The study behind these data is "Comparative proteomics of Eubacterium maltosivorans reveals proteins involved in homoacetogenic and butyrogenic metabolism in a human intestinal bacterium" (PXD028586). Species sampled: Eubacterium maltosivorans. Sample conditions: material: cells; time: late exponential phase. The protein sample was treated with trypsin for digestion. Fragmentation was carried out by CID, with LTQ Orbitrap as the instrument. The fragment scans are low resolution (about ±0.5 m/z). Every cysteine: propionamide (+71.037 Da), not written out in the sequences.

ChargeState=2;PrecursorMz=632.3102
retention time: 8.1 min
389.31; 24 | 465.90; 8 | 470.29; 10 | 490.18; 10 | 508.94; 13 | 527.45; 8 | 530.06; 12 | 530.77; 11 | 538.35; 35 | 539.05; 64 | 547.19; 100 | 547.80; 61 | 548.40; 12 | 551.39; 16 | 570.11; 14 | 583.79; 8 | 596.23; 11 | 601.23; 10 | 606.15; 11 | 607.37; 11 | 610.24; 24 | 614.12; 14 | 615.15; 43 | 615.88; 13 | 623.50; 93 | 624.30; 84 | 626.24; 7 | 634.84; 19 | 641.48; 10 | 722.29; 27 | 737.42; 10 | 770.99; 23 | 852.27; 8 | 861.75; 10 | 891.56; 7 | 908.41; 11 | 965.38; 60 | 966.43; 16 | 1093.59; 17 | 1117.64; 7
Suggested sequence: VAQGGNNFSGGQK (prob. 0.99)
PTMs: none
Molecular formula: C52H82N18O19
Calculated mass: 1262.6004 Da
Precursor mass error: +4.3 ppm
Backbone bonds with an ion: 7 of 12
Neutral mass: 1262.606 Da
Stretches of unproven order: V1-A2, G5-N6, F8-S9, G10-Q12
Assigned peaks: 389.31 is y4 | 527.45 is b6 | 547.19 is y11^2+ | 641.48 is b7 | 737.42 is y7 | 891.56 is y9-NH3 | 908.41 is y9 | 965.38 is y10 | 966.43 is y10 isotope | 1093.59 is y11 | 1117.64 is b12